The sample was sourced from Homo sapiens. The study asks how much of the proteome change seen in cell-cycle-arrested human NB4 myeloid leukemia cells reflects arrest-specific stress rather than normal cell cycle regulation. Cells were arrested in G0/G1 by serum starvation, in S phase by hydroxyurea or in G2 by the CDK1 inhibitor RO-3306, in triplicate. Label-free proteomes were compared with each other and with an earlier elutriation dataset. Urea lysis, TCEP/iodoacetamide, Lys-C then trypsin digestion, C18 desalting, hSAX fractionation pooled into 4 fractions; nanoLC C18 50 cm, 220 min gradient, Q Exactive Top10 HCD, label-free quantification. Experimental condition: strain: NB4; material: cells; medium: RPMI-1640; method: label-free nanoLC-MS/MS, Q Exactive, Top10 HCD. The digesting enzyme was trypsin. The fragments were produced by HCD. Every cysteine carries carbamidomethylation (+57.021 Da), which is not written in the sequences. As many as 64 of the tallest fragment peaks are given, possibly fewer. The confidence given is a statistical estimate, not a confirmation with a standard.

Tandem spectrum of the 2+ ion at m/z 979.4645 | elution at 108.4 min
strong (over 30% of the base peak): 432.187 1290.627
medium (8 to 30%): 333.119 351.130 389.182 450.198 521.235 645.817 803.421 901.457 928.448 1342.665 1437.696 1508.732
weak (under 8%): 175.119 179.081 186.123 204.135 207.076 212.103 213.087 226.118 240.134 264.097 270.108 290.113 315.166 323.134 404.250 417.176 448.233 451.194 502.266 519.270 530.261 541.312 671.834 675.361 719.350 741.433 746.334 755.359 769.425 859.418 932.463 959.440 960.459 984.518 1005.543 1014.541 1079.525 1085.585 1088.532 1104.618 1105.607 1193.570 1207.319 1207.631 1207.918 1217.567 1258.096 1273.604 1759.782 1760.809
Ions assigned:
* 175.119 = y1
* 448.233 = y3
* 519.270 = y4
* 675.361 = y6
* 803.421 = y7
* 932.463 = y8
* 1079.525 = y9
* 1193.570 = y10
* 1290.627 = y11
* 645.817 = y11^2
* 1437.696 = y12
* 719.350 = y12^2
* 1508.732 = y13
* 207.076 = b1
* 264.097 = b2
* 351.130 = b3
* 450.198 = b4
* 521.235 = b5
* 1273.604 = y11-NH3
* 333.119 = b3-H2O
* 432.187 = b4-H2O
* 179.081 = a1
* 323.134 = a3
* 212.103 = int. PN
* 315.166 = int. GSVA
Top hit: [+43.0058]-YGSVAFPNFEQGVACLR - 99%
Calculated mass: 1956.9152 Da | Precursor error: -0.4 ppm | Intensity explained: 63% | Backbone bonds with an ion: 14 of 16 | Source protein: Alkyldihydroxyacetonephosphate synthase, peroxisomal (AGPS, O00116) | Protein positions: 390-406 | Order not shown by the fragments: G12-V13, C15-L16